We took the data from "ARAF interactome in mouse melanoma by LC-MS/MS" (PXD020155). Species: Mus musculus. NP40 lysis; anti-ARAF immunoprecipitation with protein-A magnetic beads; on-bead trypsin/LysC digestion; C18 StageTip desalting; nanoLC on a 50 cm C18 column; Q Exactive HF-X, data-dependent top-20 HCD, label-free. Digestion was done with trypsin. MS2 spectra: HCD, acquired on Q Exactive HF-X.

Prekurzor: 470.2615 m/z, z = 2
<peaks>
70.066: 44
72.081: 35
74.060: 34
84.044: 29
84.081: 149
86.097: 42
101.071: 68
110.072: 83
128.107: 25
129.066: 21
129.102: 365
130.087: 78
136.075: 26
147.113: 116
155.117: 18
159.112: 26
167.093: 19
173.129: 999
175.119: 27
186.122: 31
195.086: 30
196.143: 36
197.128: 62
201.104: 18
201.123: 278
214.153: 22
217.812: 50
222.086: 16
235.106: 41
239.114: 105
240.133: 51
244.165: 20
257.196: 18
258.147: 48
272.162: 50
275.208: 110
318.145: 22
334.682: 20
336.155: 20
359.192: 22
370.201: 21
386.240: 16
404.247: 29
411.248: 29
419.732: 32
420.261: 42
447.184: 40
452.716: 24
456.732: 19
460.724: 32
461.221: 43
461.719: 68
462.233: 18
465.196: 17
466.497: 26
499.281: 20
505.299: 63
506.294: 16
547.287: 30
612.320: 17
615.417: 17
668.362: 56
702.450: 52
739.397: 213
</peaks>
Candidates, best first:
#1 TVAYTEKK [0.99]
Formula: C42H70N10O14
Calculated mass: 938.5073 Da
Precursor error: +1.2 ppm
Intensity explained: 71%
Taxon: Mus musculus
Neutral mass: 938.508 Da
Annotation: imm(V) (72.081), a1 (74.060), imm(E-H2O) (84.044), imm(K-NH3) (84.081), y1-H2O (129.102), y1-NH3 (130.087), imm(Y) (136.075), y1 (147.113), a2 (173.129), b2 (201.123), int AY (235.106), int EK-H2O (240.133), a3 (244.165), y2-H2O (257.196), int EK (258.147), b3 (272.162), y2 (275.208), int AYT-H2O (318.145), y5++ (334.682), int AYT (336.155), int TEK (359.192), y6++ (370.201), y3-H2O (386.240), y3 (404.247), y7++ (419.732), int AYTE (465.196), y4 (505.299), y5 (668.362), y6 (739.397)